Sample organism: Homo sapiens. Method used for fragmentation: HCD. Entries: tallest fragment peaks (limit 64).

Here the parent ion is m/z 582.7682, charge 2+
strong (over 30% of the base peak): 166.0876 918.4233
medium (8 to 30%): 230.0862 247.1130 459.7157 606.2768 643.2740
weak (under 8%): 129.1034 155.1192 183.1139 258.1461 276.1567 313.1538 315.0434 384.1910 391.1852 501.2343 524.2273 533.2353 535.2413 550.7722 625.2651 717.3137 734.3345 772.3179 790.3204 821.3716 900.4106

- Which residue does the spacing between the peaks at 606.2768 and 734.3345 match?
  The interval measures 128.0577 and matches glutamine (Q), residue mass 128.0586.

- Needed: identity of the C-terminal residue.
  Residue: lysine (K).

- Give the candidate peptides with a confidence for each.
  #1 VM[+15.9949]PSQAGSDEK (99%)

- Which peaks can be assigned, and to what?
  129.10 y1-H2O+, 183.11 b2-CH4SO+, 247.11 b2+, 258.15 y2-H2O+, 276.16 y2+, 313.15 int(PSQ), 384.19 int(PSQA), 391.19 y3+, 459.72 y9++, 501.23 y10-CH4SO++, 524.23 y10-H2O++, 533.24 y10++, 535.24 y5+, 550.77 precursor-CH4SO++, 606.28 y6+, 717.31 y7-NH3+, 734.33 y7+, 821.37 y8+, 900.41 y9-H2O+, 918.42 y9+

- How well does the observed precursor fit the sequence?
  The deviation from the calculated m/z of 582.7637 is +7.7 ppm.

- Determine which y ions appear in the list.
  y2, y3, y5, y6, y7, y8, y9 and y10.

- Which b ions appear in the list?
  b2.

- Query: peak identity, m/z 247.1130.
  m/z 247.1130 is b2+: the first 2 residues (VM), charge 1+.